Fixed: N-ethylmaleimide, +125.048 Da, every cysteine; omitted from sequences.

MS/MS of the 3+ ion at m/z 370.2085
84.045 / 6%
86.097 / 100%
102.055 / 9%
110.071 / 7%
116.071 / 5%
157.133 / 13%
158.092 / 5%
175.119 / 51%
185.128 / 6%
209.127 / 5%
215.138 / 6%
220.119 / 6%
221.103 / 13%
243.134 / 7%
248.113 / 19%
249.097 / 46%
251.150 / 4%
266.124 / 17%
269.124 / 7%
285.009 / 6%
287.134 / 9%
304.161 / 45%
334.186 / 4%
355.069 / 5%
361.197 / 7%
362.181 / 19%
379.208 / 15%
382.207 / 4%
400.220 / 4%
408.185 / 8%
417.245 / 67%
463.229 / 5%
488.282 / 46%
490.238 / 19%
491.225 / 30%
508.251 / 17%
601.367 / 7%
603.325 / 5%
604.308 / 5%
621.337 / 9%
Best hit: QHIELALER (0.99)
Formula: C48H81N15O15; Precursor error: +0.0 ppm; Explained intensity: 91%; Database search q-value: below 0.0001; Taxon: Rattus norvegicus
Annotated peaks: 86.097 immonium L/I, 417.245 y_3, 175.119 y_1, 249.097 b_2-NH3, 488.282 y_4, 304.161 y_2, 491.225 b_4-NH3, 362.181 b_3-NH3, 490.238 b_4-H2O, 248.113 b_2-H2O, 508.251 b_4, 266.124 b_2, 379.208 b_3, 157.133 LA-CO internal, 621.337 b_5, 287.134 y_2-NH3, 102.055 immonium E, 361.197 b_3-H2O, 601.367 y_5, 243.134 IE internal, 110.071 immonium H, 84.045 immonium E-H2O, 215.138 IE-CO internal, 185.128 LA internal, 158.092 y_1-NH3, 603.325 b_5-H2O, 604.308 b_5-NH3, 209.127 y_3++, 400.220 y_3-NH3, 251.150 HI internal

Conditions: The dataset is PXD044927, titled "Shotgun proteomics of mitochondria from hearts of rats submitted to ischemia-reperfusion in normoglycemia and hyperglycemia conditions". The biological source of the sample is Rattus norvegicus. Experimental condition: material: cardiac mitochondria; treatment: ex vivo ischemia-reperfusion; medium: hyperglycemic Krebs-Henseleit buffer. Protein digestion was performed with trypsin. The instrument used was Q Exactive HF.